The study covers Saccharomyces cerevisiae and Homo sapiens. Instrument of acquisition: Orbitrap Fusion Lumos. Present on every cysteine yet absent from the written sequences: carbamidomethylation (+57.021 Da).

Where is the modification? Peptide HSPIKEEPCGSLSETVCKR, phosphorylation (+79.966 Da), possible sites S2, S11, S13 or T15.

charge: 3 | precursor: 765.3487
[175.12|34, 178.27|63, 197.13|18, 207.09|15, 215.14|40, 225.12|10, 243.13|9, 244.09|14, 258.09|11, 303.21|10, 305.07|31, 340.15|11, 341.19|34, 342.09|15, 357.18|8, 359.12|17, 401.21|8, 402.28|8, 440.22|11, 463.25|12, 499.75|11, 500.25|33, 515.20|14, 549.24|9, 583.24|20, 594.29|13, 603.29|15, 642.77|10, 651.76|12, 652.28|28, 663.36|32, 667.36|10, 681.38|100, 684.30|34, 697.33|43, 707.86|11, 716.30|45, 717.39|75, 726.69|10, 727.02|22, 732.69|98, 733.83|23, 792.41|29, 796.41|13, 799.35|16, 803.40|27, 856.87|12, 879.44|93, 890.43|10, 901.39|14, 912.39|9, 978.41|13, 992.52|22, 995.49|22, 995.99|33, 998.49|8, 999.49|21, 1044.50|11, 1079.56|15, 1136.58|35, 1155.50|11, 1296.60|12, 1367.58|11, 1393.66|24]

ion(s): b2 at 305.07, y12^2 at 697.33 and y10 at 1136.58 | fits: S2 | does not fit: S11. With the modification on S2 there is a fit to y12^2 at 697.33, y7 at 879.44 and y10 at 1136.58; with it on S13 there is not. Supporting ion data: y12^2 at 697.33, y7 at 879.44 and y10 at 1136.58. Fit: S2, not T15. The site is S2, that is, HS[Phospho]PIKEEPCGSLSETVCKR.

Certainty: 99%
Explained peaks: y1 +R 175.12 | y2 +K 303.21 | y3 +C 463.25 | y5 +TV 663.36 | y6 +E 792.41 | y7 +S 879.44 | y7^2 440.22 | y8 +L 992.52 | y9 +S 1079.56 | y10 +G 1136.58 | y11 +C 1296.60 | y12 +P 1393.66 | y12^2 697.33 | y15^2 +KEE 890.43 | y17^2 +PI 995.49 | b2 +HS[Phospho] 305.07 | b4 +PI 515.20 | b7 +KEE 901.39 | b11^2 651.76 | b2-H3PO4 207.09 | b7-H3PO4 803.40 | prec-H3PO4^3 732.69 | internal PC 258.09 | y17^2 13C 995.99